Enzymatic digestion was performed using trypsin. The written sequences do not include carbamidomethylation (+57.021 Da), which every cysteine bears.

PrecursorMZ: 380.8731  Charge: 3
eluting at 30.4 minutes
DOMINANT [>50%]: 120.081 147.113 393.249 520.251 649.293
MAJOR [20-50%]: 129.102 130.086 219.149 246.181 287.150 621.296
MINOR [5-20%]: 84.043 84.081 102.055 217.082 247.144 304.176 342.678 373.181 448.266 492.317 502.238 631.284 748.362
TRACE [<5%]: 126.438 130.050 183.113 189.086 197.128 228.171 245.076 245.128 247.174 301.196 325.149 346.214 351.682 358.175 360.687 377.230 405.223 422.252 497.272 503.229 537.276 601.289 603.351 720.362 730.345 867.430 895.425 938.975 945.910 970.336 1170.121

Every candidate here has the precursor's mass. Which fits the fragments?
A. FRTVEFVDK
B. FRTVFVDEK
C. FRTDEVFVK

Best fit: C
b and y ions that find a matching peak: 4 for A, 4 for B and 13 for C.

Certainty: 99%
Ions assigned:
- 649.29: b5
- 120.08: imm(F)
- 520.25: b4
- 147.11: y1
- 393.25: y3
- 219.15: int(VF-CO)
- 130.09: y1-NH3
- 246.18: y2
- 621.30: a5
- 129.10: y1-H2O
- 287.15: b2-NH3
- 84.08: imm(K-NH3)
- 102.06: imm(E)
- 247.14: int(VF)
- 492.32: y4
- 304.18: b2
- 748.36: b6
- 373.18: int(RTD)
- 84.04: imm(E-H2O)
- 502.24: b4-H2O
- 217.08: int(TD)
- 631.28: b5-H2O
- 197.13: y3²⁺
- 228.17: y2-H2O
- 405.22: b3
- 720.36: a6
- 377.23: a3
- 325.15: b5²⁺
- 867.43: a7
- 497.27: y8²⁺
- 730.35: b6-H2O
- 603.35: y5-H2O
- 245.08: int(DE)
- 189.09: int(TD-CO)
- 895.43: b7
- 346.21: int(VFV)
- 503.23: b4-NH3